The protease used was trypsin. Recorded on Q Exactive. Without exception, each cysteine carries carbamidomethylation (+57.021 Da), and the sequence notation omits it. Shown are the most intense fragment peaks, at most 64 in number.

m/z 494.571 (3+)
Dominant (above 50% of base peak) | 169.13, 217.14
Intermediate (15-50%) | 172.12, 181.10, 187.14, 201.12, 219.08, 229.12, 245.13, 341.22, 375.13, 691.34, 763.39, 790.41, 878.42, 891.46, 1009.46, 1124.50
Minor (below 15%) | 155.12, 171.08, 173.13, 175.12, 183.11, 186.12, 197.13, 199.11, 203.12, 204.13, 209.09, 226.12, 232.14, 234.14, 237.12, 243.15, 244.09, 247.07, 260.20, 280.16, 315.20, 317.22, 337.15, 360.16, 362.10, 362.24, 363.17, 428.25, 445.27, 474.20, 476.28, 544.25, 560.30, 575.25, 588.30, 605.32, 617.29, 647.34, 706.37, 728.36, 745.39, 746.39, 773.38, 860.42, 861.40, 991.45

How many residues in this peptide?
The peptide is 13 residues long.

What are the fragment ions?
y2+ (234.14) | y3+ (362.24) | y4+ (476.28) | y5+ (605.32) | y6+ (706.37) | y7+ (763.39) | y8+ (878.42) | y9+ (1009.46) | b2+ (245.13) | y5-NH3+ (588.30) | y7-H2O+ (745.39) | y8-H2O+ (860.42) | y9-H2O+ (991.45) | a2+ (217.14) | internal-MLD (360.16) | internal-DMD (362.10)

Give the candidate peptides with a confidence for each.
{"LMLDMDGTENKSK": "99%"}

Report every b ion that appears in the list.
b2.

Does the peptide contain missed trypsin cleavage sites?
1 found, after K11.